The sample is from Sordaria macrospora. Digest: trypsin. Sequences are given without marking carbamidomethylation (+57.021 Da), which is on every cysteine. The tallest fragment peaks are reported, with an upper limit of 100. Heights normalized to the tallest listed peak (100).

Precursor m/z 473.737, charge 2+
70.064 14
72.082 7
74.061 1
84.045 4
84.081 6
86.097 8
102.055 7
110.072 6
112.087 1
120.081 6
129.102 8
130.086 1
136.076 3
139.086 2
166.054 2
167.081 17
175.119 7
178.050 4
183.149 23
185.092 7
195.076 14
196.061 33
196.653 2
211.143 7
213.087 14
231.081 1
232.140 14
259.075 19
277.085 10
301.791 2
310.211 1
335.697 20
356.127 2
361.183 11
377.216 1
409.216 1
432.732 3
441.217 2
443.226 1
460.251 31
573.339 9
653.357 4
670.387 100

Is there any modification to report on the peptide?
Yes, it carries oxidation on M2.

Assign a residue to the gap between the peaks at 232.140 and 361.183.
gap=129.043; residue=glutamate (E); residue mass=129.043

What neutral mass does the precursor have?
945.459 Da, calculated as (m/z − 1.00728) × 2.

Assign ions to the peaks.
175.119	y1 +R
232.140	y2 +G
361.183	y3 +E
460.251	y4 +V
573.339	y5 +I
670.387	y6 +P
335.697	y6 2+
409.216	y7 2+ +M[Oxidation]
277.085	b2 +EM[Oxidation]
443.226	y4-NH3
653.357	y6-NH3
377.216	y7-CH4SO 2+
213.087	b2-CH4SO
259.075	b2-H2O
356.127	b3-H2O
102.055	a1
183.149	PI-CO internal
211.143	PI internal
310.211	PIV internal
70.064	imm(P)
72.082	imm(V)
84.045	imm(E-H2O)
86.097	imm(L/I)
112.087	imm(R-NH3)

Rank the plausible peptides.
- EM[Oxidation]PIVEGR (0.99)

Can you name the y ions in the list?
y1, y2, y3, y4, y5, y6 and y7.